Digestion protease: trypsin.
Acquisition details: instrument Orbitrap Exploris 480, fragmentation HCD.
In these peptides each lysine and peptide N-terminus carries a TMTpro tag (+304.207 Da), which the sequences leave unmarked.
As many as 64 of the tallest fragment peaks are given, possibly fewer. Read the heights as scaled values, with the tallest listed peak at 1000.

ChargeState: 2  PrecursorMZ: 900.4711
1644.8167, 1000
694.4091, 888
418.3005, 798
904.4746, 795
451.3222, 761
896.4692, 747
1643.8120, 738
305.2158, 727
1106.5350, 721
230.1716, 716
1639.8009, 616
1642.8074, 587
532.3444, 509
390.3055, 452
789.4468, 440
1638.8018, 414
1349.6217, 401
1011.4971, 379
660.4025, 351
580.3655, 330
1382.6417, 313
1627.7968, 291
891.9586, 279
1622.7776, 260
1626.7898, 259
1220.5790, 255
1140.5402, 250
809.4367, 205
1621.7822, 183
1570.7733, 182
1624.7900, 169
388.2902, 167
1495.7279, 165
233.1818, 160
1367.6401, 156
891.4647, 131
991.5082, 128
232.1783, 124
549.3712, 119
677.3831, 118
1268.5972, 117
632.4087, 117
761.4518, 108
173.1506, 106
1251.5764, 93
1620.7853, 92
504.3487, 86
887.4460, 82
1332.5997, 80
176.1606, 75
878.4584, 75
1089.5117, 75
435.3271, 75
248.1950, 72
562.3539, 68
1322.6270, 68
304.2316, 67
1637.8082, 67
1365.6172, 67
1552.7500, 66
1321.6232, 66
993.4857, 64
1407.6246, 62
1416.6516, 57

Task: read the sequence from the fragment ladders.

The precursor, m/z 900.4711 with charge state 2+, has neutral mass 1798.928 Da.

The y series goes from the C-terminus, and its starting value is water plus a proton (19.018):
y1 451.3222: +432.3044 = K(+304.21)
y2 580.3655: +129.0433 = E
y3 694.4091: +114.0436 = N
y4 809.4367: +115.0276 = D
y5 896.4692: +87.0325 = S
y6 1011.4971: +115.0279 = D
y7 1140.5402: +129.0431 = E
y8 1268.5972: +128.0570 = Q
y9 1382.6417: +114.0445 = N
Difference between MH+ and the last y ion: 417.29 = L/I with the terminal +304.21

The b ions, taken from the N-terminus, build up from a proton (1.007):
b1 418.3005: +417.2932 = L/I with the terminal +304.21
b2 532.3444: +114.0439 = N
b3 660.4025: +128.0581 = Q
b4 789.4468: +129.0443 = E
b5 904.4746: +115.0278 = D
b6 991.5082: +87.0336 = S
b7 1106.5350: +115.0268 = D
b8 1220.5790: +114.0440 = N
b9 1349.6217: +129.0427 = E
Difference between MH+ less water and the last b ion: 432.30 = K(+304.21)

Result: LNQEDSDNEK, 1798.919 Da (calculated). The mass differences alone cannot distinguish L from I.

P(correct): 99%
Annotated peaks: 451.3222 y1, 580.3655 y2, 694.4091 y3, 809.4367 y4, 896.4692 y5, 1011.4971 y6, 1140.5402 y7, 1268.5972 y8, 1382.6417 y9, 418.3005 b1, 532.3444 b2, 660.4025 b3, 789.4468 b4, 904.4746 b5, 991.5082 b6, 1106.5350 b7, 1220.5790 b8, 1349.6217 b9, 562.3539 y2-18, 677.3831 y3-17, 878.4584 y5-18, 993.4857 y6-18, 1251.5764 y8-17, 1365.6172 y9-17, 887.4460 b5-17, 1089.5117 b7-17, 1332.5997 b9-17, 390.3055 a1, 504.3487 a2, 632.4087 a3, 761.4518 a4, 1321.6232 a9, 891.4647 precursor-18^2, 891.9586 precursor-17^2, 305.2158 tag ion, 1322.6270 a9 isotope